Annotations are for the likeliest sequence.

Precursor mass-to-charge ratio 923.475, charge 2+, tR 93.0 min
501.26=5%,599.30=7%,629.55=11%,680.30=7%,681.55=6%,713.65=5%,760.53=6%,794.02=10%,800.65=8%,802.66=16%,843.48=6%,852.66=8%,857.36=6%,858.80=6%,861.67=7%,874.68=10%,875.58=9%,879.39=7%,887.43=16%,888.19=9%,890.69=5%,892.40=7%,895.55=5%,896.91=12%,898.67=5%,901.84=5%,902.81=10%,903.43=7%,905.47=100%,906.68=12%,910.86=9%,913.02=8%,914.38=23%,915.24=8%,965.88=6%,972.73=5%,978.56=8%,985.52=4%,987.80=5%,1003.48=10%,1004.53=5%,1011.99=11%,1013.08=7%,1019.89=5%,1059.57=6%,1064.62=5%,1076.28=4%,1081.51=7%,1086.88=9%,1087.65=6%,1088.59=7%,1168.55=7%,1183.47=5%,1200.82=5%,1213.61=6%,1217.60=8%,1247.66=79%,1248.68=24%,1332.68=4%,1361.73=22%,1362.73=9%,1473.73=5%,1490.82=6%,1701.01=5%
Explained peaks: 501.26 y4; 629.55 y6 +GA; 760.53 y7 +M; 874.68 y8 +N; 1003.48 y9 +E; 1247.66 y11 +PF; 1361.73 y12 +N; 681.55 y12^2; 1490.82 y13 +E; 802.66 y14^2 +L; 599.30 b5; 843.48 b7 +PF; 1217.60 b10 +ENM; 985.52 y9-H2O; 914.38 precursor-H2O^2; 1004.53 y9 M+1; 1248.68 y11 M+1; 1362.73 y12 M+1
Assignment: IELENPFENMGAQLLK
Probability correct: 99%
Molecular formula: C82H132N20O26S | Explained intensity: 38% | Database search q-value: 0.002 | Source protein: Chaperonin GroEL (groEL, P0C923) | Protein positions: 59-74 | Protein's organism: Borreliella burgdorferi | Precursor neutral mass: 1844.935 Da | Specificity: one end was not made by the enzyme | Order taken from the database: I1-E2, P6-F7, G11-A12, Q13-K16

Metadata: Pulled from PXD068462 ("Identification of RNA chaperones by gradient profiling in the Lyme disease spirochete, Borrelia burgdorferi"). In terms of species, the sample is from Borreliella burgdorferi. Sample conditions: run type: fraction series; strain: B31-5A4; material: cell lysate; medium: BSK-II medium; extract: glycerol gradient 10-40% fraction; fraction: fraction 7. Cleavage enzyme: trypsin. Spectra were recorded on LTQ Orbitrap Velos using CID fragmentation. Expect fragment mass errors of up to 0.5 m/z.